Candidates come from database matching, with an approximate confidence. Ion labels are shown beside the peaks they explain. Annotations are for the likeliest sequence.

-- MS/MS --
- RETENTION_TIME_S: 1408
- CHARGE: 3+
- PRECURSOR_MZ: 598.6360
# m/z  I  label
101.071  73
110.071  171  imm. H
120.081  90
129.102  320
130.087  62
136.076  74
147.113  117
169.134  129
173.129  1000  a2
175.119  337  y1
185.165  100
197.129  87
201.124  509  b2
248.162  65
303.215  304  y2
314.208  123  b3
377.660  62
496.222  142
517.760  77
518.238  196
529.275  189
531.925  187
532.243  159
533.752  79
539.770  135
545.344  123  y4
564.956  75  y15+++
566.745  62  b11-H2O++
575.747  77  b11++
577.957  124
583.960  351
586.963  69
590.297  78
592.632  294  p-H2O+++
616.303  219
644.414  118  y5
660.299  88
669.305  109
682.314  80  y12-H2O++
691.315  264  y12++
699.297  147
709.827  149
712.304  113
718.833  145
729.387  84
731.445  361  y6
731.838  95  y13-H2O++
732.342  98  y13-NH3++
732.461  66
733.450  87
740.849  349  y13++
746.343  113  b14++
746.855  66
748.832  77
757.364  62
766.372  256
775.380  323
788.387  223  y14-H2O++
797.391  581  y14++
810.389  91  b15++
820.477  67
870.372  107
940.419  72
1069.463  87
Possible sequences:
1. TVIVGMDTAHSVLEKR + a calcium ion in place of two protons (+37.947 Da) (site open), 90%
Source protein: Methyl-coenzyme M reductase subunit alpha (mcrA, Q6LWZ5) | Taxon: Methanococcus maripaludis | Neutral mass: 1792.886 Da

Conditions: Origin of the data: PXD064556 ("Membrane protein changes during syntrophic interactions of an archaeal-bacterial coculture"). Species in the dataset: Nitratidesulfovibrio vulgaris str. Hildenborough and Methanococcus maripaludis S2. Recorded for this sample: treatment: monoculture; material: whole cells; medium: CCMA medium, anaerobic, 37 °C; time: stationary phase. The digestion used trypsin. The peptide ions were fragmented by HCD; the mass spectrometer was Orbitrap Exploris 480.